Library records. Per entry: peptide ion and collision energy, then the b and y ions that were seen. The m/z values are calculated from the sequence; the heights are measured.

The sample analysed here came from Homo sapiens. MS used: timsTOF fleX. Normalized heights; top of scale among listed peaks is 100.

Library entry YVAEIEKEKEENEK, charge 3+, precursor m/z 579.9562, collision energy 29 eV
638.325; 100 y10(2+)
738.365; 63 y12(2+)
905.421; 69 y7
1033.516; 49 y8
1162.559; 88 y9

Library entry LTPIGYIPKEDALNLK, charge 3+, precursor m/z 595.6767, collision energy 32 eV
758.445; 45 b7
763.417; 61 b14(2+)
785.946; 62 y14(2+)
836.469; 23 y15(2+)
930.525; 71 y8
1027.578; 100 y9
1140.662; 71 y10

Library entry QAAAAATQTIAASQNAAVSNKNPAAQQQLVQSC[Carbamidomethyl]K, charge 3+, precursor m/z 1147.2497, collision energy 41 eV
900.955; 88 y16(2+)
927.489; 19 b10
986.007; 100 y18(2+)
998.527; 81 b11
1021.526; 88 y19(2+)
1042.030; 87 b22(2+)
1069.564; 60 b12
1090.556; 94 b23(2+)
1647.318; 50 b33(2+)

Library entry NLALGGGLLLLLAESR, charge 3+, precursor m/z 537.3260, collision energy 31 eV
809.488; 36 b9
914.567; 100 y8
922.572; 23 b10
1027.651; 7 y9
1084.672; 21 y10

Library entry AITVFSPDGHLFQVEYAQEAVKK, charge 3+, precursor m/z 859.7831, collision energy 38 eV
773.452; 6 y7
821.417; 14 b15(2+)
831.425; 6 b8
931.476; 13 y16(2+)
936.515; 34 y8
938.467; 7 b17(2+)
980.002; 95 y17(2+)
1023.518; 100 y18(2+)
1065.557; 21 y9
1097.052; 84 y19(2+)
1138.589; 28 b11